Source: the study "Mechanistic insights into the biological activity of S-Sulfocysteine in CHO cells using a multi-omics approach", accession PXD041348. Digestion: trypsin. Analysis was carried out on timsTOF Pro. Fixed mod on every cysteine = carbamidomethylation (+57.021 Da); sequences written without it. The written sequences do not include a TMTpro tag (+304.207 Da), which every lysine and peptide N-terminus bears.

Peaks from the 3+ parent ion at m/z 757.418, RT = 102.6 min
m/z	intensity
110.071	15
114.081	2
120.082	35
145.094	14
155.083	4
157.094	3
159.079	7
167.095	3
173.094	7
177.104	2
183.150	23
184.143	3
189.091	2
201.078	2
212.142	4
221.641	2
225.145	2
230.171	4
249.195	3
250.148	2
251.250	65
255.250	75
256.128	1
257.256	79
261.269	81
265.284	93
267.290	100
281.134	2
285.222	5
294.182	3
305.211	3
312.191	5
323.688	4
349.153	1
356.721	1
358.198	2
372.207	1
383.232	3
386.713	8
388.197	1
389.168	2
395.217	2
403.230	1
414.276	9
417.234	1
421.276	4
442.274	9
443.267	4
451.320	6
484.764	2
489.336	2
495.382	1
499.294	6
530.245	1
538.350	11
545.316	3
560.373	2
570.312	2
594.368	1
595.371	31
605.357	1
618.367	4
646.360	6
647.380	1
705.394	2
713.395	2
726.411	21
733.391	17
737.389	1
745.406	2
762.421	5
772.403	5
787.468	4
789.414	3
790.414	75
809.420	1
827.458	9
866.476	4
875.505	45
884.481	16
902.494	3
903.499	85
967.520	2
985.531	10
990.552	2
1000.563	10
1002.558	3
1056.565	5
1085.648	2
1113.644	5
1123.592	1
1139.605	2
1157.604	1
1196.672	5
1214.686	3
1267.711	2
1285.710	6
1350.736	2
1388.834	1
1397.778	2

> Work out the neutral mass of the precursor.
By the relation M = (m/z − 1.00728) × 3, M is 2269.232 Da.

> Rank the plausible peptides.
HGFSGIPITATGTMGSK
Reliability: almost certain

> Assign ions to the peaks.
| m/z | ion |
|---|---|
| 903.499 | b6 |
| 790.414 | b5 |
| 875.505 | a6 |
| 120.082 | imm. F |
| 595.371 | y3 |
| 726.411 | y4 |
| 733.391 | b4 |
| 884.481 | y6 |
| 110.071 | imm. H |
| 538.350 | y2 |
| 985.531 | y7 |
| 1000.563 | b7 |
| 442.274 | b1 |
| 414.276 | a1 |
| 827.458 | y5 |
| 386.713 | b5-H2O²⁺ |
| 646.360 | b3 |
| 451.320 | y1 |
| 1285.710 | b10 |
| 499.294 | b2 |
| 772.403 | b5-H2O |
| 312.191 | int. PIT |
| 762.421 | a5 |
| 1113.644 | b8 |
| 1056.565 | y8 |
| 1196.672 | b9-H2O |
| 866.476 | y6-H2O |
| 323.688 | b3²⁺ |
| 618.367 | a3 |
| 305.211 | tag ion |
| 1214.686 | b9 |
| 294.182 | int. PIT-H2O |
| 713.395 | b12-H2O²⁺ |
| 250.148 | b2²⁺ |
| 705.394 | a4 |
| 1139.605 | y9-H2O |
| 1350.736 | y11-NH3 |
| 221.641 | b1²⁺ |
| 1267.711 | b10-H2O |
| 967.520 | y7-H2O |
| 358.198 | b4-H2O²⁺ |
| 570.312 | y9-H2O²⁺ |
| 1157.604 | y9 |

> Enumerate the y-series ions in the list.
y1, y2, y3, y4, y5, y6, y7, y8 and y9.

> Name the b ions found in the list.
b1, b2, b3, b4, b5, b6, b7, b8, b9 and b10.

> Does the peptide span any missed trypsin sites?
None were missed.

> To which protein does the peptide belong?
Inosine-5'-monophosphate dehydrogenase (Impdh1, A0A9J7F4T8), residues 195 to 211; number of other genes with the same peptide: 1.